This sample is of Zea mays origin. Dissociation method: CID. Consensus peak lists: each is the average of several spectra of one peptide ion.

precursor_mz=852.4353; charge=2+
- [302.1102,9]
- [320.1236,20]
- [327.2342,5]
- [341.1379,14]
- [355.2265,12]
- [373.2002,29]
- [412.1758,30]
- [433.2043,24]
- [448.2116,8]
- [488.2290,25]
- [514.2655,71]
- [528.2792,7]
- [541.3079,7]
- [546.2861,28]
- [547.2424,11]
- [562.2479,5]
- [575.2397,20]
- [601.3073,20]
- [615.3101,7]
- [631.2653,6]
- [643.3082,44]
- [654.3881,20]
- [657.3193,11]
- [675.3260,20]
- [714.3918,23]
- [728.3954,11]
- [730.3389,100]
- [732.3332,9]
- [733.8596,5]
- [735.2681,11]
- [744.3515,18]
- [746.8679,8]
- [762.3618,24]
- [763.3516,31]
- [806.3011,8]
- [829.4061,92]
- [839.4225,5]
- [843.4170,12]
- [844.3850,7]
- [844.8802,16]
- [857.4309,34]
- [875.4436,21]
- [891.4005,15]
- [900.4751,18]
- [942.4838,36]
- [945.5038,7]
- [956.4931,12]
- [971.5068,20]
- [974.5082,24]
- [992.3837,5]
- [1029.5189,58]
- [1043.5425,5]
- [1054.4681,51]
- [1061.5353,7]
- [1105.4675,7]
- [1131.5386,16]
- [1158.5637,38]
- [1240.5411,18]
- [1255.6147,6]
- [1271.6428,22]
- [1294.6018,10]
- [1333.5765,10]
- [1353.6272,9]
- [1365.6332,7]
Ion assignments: b3-H2O at 302.11, b3 at 320.12, b4 at 433.20, y4 at 514.27, b5-H2O at 528.28, b5 at 546.29, y5 at 643.31, b6-H2O at 657.32, b6 at 675.33, y6 at 730.34, b7-H2O at 744.35, b7 at 762.36, y7 at 829.41, parent-H2O(2+) at 843.42, b8-H2O at 857.43, b8 at 875.44, y8 at 942.48, b9-H2O at 956.49, b9 at 974.51, y9 at 1029.52, b10-H2O at 1043.54, b10 at 1061.54, y10 at 1158.56, y11 at 1271.64
Proposed peptide: TSMILESLVSEPQNR
Confidence: 99%
Formula: C71H122N20O26S; Calculated monoisotopic mass: 1702.8560 Da; Intensity explained: 57%